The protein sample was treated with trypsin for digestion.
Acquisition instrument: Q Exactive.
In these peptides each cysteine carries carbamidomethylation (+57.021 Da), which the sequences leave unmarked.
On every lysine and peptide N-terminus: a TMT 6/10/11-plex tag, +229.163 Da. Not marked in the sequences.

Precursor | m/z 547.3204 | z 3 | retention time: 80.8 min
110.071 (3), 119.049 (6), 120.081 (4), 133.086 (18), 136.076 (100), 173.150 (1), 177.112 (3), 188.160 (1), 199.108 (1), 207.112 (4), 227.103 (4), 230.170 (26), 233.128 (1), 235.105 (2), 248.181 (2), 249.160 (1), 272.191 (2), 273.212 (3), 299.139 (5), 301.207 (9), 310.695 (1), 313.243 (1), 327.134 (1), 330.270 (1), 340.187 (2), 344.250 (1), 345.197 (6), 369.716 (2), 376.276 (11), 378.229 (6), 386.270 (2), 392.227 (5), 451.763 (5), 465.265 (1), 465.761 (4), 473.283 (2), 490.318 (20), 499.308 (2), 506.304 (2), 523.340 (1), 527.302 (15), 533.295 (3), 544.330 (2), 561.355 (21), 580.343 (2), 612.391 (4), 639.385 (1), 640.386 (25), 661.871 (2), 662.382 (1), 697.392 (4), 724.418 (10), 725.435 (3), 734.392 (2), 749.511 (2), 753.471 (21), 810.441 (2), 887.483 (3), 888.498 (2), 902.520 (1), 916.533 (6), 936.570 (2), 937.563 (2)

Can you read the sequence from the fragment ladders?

With a charge of 3+, the precursor at m/z 547.3204 amounts to 1638.939 Da as a neutral molecule.

y series read C-terminus first; origin at water plus a proton (19.018):
y1 376.276: +357.258 = K(+229.16)
y2 490.318: +114.042 = N
y3 561.355: +71.037 = A
y4 724.418: +163.063 = Y
y5 887.483: +163.065 = Y
From the last y ion to the whole peptide (MH+): 752.46 = a gap that this step does not resolve

b series | from N-terminus | start H+ (1.007):
b1 301.207: +300.200 = A with the terminal +229.16
b3 527.302: +226.095 = perhaps E + P (order unknown)
b4 640.386: +113.084 = L/I
b5 753.471: +113.085 = L/I
b6 916.533: +163.062 = Y

Sequence with mass gaps: A[226.095]LLYYANK. Any L could be I.

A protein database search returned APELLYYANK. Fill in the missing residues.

PE weighs 226.095, for the gap of 226.095.
Whole peptide: calculated 1638.939 Da, measured 1638.939.

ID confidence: 99%
Assignments: 136.076 (immonium Y), 199.108 (int(PE-CO)), 227.103 (int(PE)), 230.170 (whole tag), 273.212 (a1+), 299.139 (int(YY-CO)), 301.207 (b1+), 327.134 (int(YY)), 340.187 (int(PEL)), 376.276 (y1+), 490.318 (y2+), 499.308 (a3+), 527.302 (b3+), 544.330 (y3-NH3+), 561.355 (y3+), 612.391 (a4+), 640.386 (b4+), 724.418 (y4+), 753.471 (b5+), 887.483 (y5+), 916.533 (b6+)